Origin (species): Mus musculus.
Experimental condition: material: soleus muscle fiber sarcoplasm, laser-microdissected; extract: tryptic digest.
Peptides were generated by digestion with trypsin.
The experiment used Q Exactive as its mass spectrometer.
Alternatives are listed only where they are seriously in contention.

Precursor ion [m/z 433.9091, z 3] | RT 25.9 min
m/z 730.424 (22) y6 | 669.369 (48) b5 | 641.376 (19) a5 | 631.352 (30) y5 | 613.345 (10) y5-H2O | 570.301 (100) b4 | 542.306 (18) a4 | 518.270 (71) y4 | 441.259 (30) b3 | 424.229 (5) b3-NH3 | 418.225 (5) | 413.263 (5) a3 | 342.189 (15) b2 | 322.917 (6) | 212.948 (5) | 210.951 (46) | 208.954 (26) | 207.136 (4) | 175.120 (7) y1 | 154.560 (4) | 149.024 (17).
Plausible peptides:
#1 [Carbamidomethyl]-RQVEVLTNQR (75%)
#2 another sequence or form (25%)
Observed mass: 1298.705 Da